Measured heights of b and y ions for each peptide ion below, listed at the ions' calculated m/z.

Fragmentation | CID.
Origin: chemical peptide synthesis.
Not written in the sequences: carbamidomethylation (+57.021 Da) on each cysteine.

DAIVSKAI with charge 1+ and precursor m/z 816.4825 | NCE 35
#1 {300.155, 270} (b(3))
#2 {331.234, 90} (y(3))
#3 {399.224, 320} (b(4))
#4 {418.266, 190} (y(4))
#5 {486.256, 310} (b(5))
#6 {517.334, 120} (y(5))
#7 {614.351, 240} (b(6))
#8 {630.419, 60} (y(6))
#9 {685.388, 999} (b(7))
#10 {701.456, 290} (y(7))

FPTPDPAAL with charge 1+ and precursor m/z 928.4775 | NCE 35
#1 {346.176, 80} (b(3))
#2 {371.229, 330} (y(4))
#3 {486.256, 30} (y(5))
#4 {558.256, 999} (b(5))
#5 {583.309, 609} (y(6))
#6 {684.356, 170} (y(7))
#7 {726.346, 180} (b(7))
#8 {781.409, 70} (y(8))
#9 {797.383, 470} (b(8))

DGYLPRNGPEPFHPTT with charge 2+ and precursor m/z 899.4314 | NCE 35
#1 {318.166, 80} (y(3))
#2 {336.119, 50} (b(3))
#3 {437.214, 40} (b(8)^2)
#4 {449.203, 10} (b(4))
#5 {455.225, 30} (y(4))
#6 {463.224, 20} (y(8)^2)
#7 {598.788, 10} (b(11)^2)
#8 {602.293, 10} (y(5))
#9 {672.323, 30} (b(12)^2)
#10 {675.333, 150} (y(12)^2)
#11 {699.346, 170} (y(6))
#12 {702.357, 30} (b(6))
#13 {731.875, 140} (y(13)^2)
#14 {740.852, 470} (b(13)^2)
#15 {789.378, 70} (b(14)^2)
#16 {813.407, 40} (y(14)^2)
#17 {816.400, 60} (b(7))
#18 {828.389, 30} (y(7))
#19 {839.902, 370} (b(15)^2)
#20 {841.918, 999} (y(15)^2)
#21 {873.421, 80} (b(8))
#22 {925.441, 10} (y(8))
#23 {982.463, 40} (y(9))
#24 {1096.506, 20} (y(10))
#25 {1099.517, 310} (b(10))
#26 {1196.569, 10} (b(11))
#27 {1343.638, 220} (b(12))
#28 {1349.660, 150} (y(12))
#29 {1462.744, 10} (y(13))
#30 {1480.697, 320} (b(13))

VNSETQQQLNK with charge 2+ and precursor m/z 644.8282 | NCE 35
#1 {214.119, 220} (b(2))
#2 {261.156, 380} (y(2))
#3 {301.151, 100} (b(3))
#4 {374.240, 360} (y(3))
#5 {430.193, 170} (b(4))
#6 {494.757, 40} (y(8)^2)
#7 {502.298, 460} (y(4))
#8 {531.241, 70} (b(5))
#9 {538.273, 350} (y(9)^2)
#10 {595.294, 220} (y(10)^2)
#11 {630.357, 450} (y(5))
#12 {659.299, 140} (b(6))
#13 {758.416, 410} (y(6))
#14 {787.358, 230} (b(7))
#15 {859.463, 859} (y(7))
#16 {915.417, 240} (b(8))
#17 {988.506, 290} (y(8))
#18 {1028.501, 360} (b(9))
#19 {1075.538, 999} (y(9))
#20 {1142.544, 230} (b(10))
#21 {1189.581, 30} (y(10))

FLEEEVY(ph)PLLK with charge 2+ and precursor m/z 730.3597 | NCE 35
#1 {260.197, 30} (y(2))
#2 {261.160, 180} (b(2))
#3 {357.185, 40} (y(5)^2)
#4 {373.281, 20} (y(3))
#5 {390.202, 170} (b(3))
#6 {406.720, 50} (y(6)^2)
#7 {470.334, 529} (y(4))
#8 {471.241, 160} (y(7)^2)
#9 {519.245, 180} (b(4))
#10 {535.762, 10} (y(8)^2)
#11 {600.283, 310} (y(9)^2)
#12 {648.288, 230} (b(5))
#13 {713.363, 999} (y(5))
#14 {747.356, 220} (b(6))
#15 {812.432, 659} (y(6))
#16 {941.474, 280} (y(7))
#17 {990.386, 240} (b(7))
#18 {1070.517, 420} (y(8))
#19 {1087.438, 20} (b(8))
#20 {1199.560, 350} (y(9))
#21 {1200.522, 140} (b(9))
#22 {1312.644, 30} (y(10))
#23 {1313.606, 160} (b(10))

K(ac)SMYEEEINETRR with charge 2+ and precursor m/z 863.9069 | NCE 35
#1 {258.145, 200} (b(2))
#2 {331.220, 30} (y(2))
#3 {389.185, 659} (b(3))
#4 {394.722, 80} (y(6)^2)
#5 {405.671, 20} (b(6)^2)
#6 {432.268, 529} (y(3))
#7 {459.244, 130} (y(7)^2)
#8 {470.192, 20} (b(7)^2)
#9 {523.765, 859} (y(8)^2)
#10 {526.734, 50} (b(8)^2)
#11 {552.249, 170} (b(4))
#12 {561.310, 110} (y(4))
#13 {583.755, 40} (b(9)^2)
#14 {588.286, 210} (y(9)^2)
#15 {648.277, 20} (b(10)^2)
#16 {669.818, 350} (y(10)^2)
#17 {675.353, 360} (y(5))
#18 {681.291, 230} (b(5))
#19 {698.800, 40} (b(11)^2)
#20 {735.338, 779} (y(11)^2)
#21 {776.851, 60} (b(12)^2)
#22 {778.854, 390} (y(12)^2)
#23 {788.437, 799} (y(6))
#24 {810.334, 250} (b(6))
#25 {917.480, 559} (y(7))
#26 {939.376, 220} (b(7))
#27 {1046.522, 509} (y(8))
#28 {1052.460, 140} (b(8))
#29 {1166.503, 80} (b(9))
#30 {1175.565, 120} (y(9))
#31 {1295.546, 280} (b(10))
#32 {1338.628, 90} (y(10))
#33 {1396.594, 20} (b(11))
#34 {1469.669, 50} (y(11))
#35 {1552.695, 999} (b(12))

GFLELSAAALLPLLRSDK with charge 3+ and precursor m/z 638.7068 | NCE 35
#1 {205.097, 60} (b(2))
#2 {318.181, 90} (b(3))
#3 {414.751, 30} (y(7)^2)
#4 {447.224, 90} (b(4))
#5 {471.293, 40} (y(8)^2)
#6 {527.835, 20} (y(9)^2)
#7 {560.308, 140} (b(5))
#8 {563.353, 50} (y(10)^2)
#9 {598.872, 160} (y(11)^2)
#10 {618.357, 10} (y(5))
#11 {647.340, 20} (b(6))
#12 {677.906, 639} (y(13)^2)
#13 {718.377, 30} (b(7))
#14 {734.448, 579} (y(14)^2)
#15 {789.414, 30} (b(8))
#16 {798.970, 969} (y(15)^2)
#17 {828.494, 80} (y(7))
#18 {855.512, 999} (y(16)^2)
#19 {860.451, 10} (b(9))
#20 {884.504, 20} (b(17)^2)

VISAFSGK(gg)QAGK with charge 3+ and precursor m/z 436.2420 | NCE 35
#1 {213.160, 80} (b(2))
#2 {468.749, 50} (y(8)^2)
#3 {504.267, 20} (y(9)^2)
#4 {547.783, 999} (y(10)^2)
#5 {604.325, 70} (y(11)^2)